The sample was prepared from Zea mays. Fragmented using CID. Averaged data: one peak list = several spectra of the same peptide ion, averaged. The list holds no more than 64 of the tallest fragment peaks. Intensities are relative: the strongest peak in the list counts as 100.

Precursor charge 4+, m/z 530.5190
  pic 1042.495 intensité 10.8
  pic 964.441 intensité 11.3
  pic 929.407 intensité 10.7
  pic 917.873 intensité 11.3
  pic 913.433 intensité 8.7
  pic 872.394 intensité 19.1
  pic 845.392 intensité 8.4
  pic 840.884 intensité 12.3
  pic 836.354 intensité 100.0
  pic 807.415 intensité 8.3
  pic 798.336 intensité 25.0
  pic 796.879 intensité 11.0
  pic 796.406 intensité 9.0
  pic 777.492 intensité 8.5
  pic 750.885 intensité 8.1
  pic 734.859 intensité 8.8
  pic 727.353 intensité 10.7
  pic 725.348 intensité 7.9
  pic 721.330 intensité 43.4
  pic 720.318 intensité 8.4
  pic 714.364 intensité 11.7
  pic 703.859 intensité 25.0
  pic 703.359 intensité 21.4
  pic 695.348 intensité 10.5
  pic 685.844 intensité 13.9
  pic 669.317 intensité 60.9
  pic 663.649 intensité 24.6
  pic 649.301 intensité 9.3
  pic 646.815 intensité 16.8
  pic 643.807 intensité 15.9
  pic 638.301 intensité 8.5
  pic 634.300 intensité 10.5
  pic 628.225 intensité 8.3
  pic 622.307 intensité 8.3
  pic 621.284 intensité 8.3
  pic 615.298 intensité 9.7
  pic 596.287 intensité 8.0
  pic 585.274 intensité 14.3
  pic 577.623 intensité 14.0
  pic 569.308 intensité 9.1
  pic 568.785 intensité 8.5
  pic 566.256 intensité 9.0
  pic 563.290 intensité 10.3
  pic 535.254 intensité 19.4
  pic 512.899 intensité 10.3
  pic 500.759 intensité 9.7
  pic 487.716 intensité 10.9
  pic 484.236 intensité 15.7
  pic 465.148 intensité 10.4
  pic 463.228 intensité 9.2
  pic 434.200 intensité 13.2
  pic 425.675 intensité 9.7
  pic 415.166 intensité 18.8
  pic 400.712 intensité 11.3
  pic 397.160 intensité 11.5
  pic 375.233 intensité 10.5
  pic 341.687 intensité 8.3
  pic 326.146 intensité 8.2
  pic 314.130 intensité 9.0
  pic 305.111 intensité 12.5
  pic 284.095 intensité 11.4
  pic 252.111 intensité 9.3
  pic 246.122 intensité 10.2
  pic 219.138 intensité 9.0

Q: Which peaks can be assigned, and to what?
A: y3 (375.23); y4 (535.25); y5 (721.33); y6 (836.35); y7 (964.44); y9^2 (596.29); y10^2 (646.82); y11^2 (703.36); y12^2 (796.41); y15^3 (669.32); b8 (1042.50); y10-NH3^2 (638.30); y14-NH3^2 (913.43); YNH internal (415.17); y11^2 isotope (703.86)

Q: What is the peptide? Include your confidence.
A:
- IYNHWLTNIKDWC[Carbamidomethyl]ISR (confidence 0.99)